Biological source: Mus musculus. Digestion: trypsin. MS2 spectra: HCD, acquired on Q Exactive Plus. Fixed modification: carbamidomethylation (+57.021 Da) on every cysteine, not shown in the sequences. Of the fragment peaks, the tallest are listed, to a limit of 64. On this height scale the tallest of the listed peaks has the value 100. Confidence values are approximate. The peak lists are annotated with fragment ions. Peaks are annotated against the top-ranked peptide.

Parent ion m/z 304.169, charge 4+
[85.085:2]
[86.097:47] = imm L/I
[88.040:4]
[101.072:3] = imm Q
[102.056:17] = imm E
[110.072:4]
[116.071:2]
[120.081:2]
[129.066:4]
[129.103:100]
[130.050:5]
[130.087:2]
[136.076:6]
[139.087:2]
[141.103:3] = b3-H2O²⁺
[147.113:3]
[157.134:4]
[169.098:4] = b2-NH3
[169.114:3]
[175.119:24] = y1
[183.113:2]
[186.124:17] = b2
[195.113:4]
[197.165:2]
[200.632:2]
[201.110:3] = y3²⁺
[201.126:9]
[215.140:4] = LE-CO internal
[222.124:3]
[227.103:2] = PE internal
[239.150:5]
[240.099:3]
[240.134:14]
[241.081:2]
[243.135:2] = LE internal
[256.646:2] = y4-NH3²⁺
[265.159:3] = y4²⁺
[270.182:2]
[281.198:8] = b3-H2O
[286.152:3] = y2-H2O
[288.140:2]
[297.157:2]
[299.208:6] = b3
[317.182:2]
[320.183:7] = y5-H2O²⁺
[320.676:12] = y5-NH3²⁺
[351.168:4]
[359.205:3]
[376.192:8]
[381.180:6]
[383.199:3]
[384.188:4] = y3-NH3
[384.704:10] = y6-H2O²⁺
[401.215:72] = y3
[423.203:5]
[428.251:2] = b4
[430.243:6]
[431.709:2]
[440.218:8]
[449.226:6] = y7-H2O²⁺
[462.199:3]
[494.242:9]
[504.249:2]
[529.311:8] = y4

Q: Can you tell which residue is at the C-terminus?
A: Arginine, R.

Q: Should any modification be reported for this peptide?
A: None to report.

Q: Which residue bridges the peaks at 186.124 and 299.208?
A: Taking the difference yields 113.084, in agreement with leucine or isoleucine (L/I), residue mass 113.084.

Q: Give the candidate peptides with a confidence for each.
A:
  GKLEEQKPER [very strong, 99%]

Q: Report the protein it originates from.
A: Translationally-controlled tumor protein (Tpt1, P63028), residues 101 to 110.

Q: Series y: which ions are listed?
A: y1, y3 and y4.

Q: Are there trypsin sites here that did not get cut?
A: 1, namely after K2.

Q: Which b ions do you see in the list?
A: b2, b3 and b4.